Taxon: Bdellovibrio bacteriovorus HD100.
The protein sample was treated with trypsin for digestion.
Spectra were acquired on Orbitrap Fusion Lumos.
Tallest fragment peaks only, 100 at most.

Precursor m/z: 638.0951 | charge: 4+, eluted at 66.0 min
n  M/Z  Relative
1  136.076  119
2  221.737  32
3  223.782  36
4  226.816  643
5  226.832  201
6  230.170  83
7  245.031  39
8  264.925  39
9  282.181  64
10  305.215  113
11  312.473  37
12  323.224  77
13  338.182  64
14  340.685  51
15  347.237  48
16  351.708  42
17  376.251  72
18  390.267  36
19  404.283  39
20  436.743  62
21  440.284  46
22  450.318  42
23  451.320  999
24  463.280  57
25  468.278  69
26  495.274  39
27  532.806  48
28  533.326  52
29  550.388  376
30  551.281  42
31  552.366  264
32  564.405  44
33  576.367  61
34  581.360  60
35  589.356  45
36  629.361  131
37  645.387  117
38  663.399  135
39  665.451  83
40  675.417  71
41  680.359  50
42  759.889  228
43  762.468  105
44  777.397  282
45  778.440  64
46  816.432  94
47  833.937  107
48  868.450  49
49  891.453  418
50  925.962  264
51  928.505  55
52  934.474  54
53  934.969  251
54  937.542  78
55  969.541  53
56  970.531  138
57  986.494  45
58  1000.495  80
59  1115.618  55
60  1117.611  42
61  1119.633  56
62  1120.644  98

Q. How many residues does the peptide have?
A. Its length is 17 residues.

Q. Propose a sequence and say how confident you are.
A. {"[TMTpro]-ASLSVYNNREDIDSMVK[TMTpro]": "99%"}

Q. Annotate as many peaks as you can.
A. 136.076 (Y immonium), 305.215 (intact tag), 376.251 (b(1)), 451.320 (y(1)), 463.280 (b(2)), 550.388 (y(2)), 576.367 (b(3)), 645.387 (b(4)-18), 663.399 (b(4)), 762.468 (b(5)), 777.397 (b(11)^2+), 833.937 (b(12)^2+), 891.453 (b(13)^2+), 925.962 (b(14)-18^2+), 934.969 (b(14)^2+), 1000.495 (b(15)^2+)

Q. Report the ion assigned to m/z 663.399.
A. The signal at m/z 663.399 is annotated b(4): the first 4 residues (ASLS), charge 1+.